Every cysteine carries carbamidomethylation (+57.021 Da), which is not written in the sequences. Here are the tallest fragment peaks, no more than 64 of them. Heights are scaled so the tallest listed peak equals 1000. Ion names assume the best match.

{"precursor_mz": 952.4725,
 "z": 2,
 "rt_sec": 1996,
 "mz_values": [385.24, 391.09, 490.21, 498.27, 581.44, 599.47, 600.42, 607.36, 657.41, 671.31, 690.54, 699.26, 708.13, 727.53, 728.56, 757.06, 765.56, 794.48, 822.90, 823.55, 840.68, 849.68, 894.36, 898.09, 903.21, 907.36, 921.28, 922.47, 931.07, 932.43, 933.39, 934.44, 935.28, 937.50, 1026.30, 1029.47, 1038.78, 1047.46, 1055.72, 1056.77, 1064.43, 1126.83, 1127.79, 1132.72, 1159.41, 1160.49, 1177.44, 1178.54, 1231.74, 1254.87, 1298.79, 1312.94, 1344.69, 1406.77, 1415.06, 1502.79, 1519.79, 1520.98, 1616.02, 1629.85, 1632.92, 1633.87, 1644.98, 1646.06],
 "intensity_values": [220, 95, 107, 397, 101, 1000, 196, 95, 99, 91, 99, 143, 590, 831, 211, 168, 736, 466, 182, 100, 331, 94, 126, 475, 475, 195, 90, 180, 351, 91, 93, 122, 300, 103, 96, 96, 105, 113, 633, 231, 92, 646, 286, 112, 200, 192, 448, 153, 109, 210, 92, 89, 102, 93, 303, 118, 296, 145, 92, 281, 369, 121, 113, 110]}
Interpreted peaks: 385.24 y3 | 490.21 b4 | 498.27 y4 | 581.44 y5-H2O | 599.47 y5 | 600.42 y5 13C | 708.13 y12²⁺ | 727.53 y6 | 728.56 y6 13C | 765.56 y13²⁺ | 840.68 y7 | 903.21 y15²⁺ | 922.47 a8 | 932.43 b8-H2O | 933.39 b8-NH3 | 1047.46 b9-NH3 | 1055.72 y9 | 1056.77 y9 13C | 1064.43 b9 | 1126.83 y10 | 1127.79 y10 13C | 1177.44 b10 | 1178.54 b10 13C | 1254.87 y11 | 1406.77 b12 | 1415.06 y12 | 1502.79 b13-NH3 | 1519.79 b13 | 1520.98 b13 13C | 1632.92 b14 | 1633.87 b14 13C | 1644.98 y14 | 1646.06 y14 13C
Best candidate: VCDDCQATNIKTLLPR
Est. probability: 99%
Competing matches: -
Mods: only the fixed ones; Formula: C78H134N24O27S2; Calculated monoisotopic mass: 1902.9292 Da; Matched intensity: 67%; Bond coverage: 13 of 15; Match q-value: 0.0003; Protein: UPF0741 protein YwzC (ywzC, O32280); Observed mass: 1902.930 Da

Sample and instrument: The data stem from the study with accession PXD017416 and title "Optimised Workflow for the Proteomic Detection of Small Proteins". In terms of species, the sample is from Bacillus subtilis subsp. subtilis str. 168. Cleavage enzyme: trypsin. Precursor fragmentation: CID. Fragment m/z values are accurate only to about 0.5.